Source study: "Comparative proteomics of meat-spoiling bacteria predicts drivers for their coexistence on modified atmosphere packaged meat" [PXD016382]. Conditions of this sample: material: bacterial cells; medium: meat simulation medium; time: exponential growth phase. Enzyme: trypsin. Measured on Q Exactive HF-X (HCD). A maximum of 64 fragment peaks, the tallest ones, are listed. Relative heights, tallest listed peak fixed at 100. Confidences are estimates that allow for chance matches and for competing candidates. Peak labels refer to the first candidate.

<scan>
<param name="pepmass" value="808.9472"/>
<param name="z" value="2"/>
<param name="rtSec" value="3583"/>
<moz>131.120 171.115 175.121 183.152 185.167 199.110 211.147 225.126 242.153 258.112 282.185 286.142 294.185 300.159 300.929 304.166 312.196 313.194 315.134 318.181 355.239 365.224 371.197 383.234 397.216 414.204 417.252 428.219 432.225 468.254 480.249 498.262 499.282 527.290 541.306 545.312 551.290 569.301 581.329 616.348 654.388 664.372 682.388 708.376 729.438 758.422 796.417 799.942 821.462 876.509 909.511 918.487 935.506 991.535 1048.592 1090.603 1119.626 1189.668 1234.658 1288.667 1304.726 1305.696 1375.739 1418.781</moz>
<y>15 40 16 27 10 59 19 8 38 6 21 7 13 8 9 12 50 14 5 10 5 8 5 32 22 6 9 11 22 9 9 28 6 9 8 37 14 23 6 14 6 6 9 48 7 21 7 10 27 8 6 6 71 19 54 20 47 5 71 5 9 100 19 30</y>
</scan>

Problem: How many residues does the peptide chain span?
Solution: Number of residues: 14.

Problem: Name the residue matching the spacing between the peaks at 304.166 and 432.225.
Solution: A residue mass of 128.059, that of glutamine (Q), matches the observed gap of 128.059.

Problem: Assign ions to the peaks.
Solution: 171.115 a2, 175.121 y1, 183.152 internal-PI-CO, 199.110 b2, 211.147 internal-PI, 242.153 internal-LQ, 258.112 internal-QE, 282.185 internal-PIA, 294.185 b3-H2O, 300.159 internal-IAD, 304.166 y2, 312.196 b3, 355.239 a4, 365.224 b4-H2O, 371.197 internal-LQE, 383.234 b4, 397.216 internal-PIAD, 414.204 internal-DALN, 432.225 y3, 468.254 y7 2+, 480.249 b5-H2O, 498.262 b5, 541.306 a6, 545.312 y4, 551.290 b6-H2O, 569.301 b6, 654.388 a7, 664.372 b7-H2O, 682.388 b7, 708.376 y5, 758.422 y13 2+, 799.942 parent-H2O 2+, 821.462 y6, 909.511 b9, 918.487 y7-NH3, 935.506 y7, 1048.592 y8, 1119.626 y9, 1234.658 y10, 1288.667 y11-NH3, 1305.696 y11, 1418.781 y12

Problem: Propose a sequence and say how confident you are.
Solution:
  TPIADALNLYLQER (0.99)

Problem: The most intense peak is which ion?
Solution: That's y11 at m/z 1305.696, in other words the last 11 residues (ADALNLYLQER), charge 1+.

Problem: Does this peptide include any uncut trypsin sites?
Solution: It has none.

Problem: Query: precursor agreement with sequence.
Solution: The mass error is +14.1 ppm, as the calculated m/z is 808.9358.